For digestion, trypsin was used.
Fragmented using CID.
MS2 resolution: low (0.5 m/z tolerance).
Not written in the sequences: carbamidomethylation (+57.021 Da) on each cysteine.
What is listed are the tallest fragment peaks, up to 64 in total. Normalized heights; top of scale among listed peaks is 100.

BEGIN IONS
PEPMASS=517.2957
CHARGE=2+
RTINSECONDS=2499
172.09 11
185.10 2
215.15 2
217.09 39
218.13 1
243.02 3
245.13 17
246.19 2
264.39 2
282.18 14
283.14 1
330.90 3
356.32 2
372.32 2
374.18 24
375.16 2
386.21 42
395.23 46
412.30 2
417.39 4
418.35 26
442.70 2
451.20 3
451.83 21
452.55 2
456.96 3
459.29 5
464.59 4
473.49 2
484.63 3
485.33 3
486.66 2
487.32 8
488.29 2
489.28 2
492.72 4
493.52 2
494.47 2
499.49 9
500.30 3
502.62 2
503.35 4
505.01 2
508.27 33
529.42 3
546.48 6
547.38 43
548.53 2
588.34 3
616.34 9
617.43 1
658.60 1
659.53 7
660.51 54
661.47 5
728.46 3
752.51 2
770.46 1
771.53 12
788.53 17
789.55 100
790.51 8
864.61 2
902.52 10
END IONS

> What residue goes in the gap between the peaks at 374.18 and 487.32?
The difference is 113.14, which corresponds to leucine or isoleucine (L/I), residue mass 113.08.

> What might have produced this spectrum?
1) MIEIEK(+8)PR(+10), 99%

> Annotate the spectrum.
217.09 -> a2, 245.13 -> b2, 282.18 -> y2, 330.90 -> y5++, 356.32 -> b3-H2O, 374.18 -> b3, 375.16 -> b3 isotope, 395.23 -> y6++, 418.35 -> y3, 451.83 -> y7++, 459.29 -> a4, 487.32 -> b4, 488.29 -> b4 isotope, 508.27 -> prec-H2O++, 529.42 -> y4-H2O, 547.38 -> y4, 548.53 -> y4 isotope, 588.34 -> a5, 616.34 -> b5, 617.43 -> b5 isotope, 660.51 -> y5, 661.47 -> y5 isotope, 771.53 -> y6-H2O, 789.55 -> y6, 790.51 -> y6 isotope, 902.52 -> y7

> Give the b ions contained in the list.
b2, b3, b4 and b5.

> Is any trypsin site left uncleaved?
Count: 0.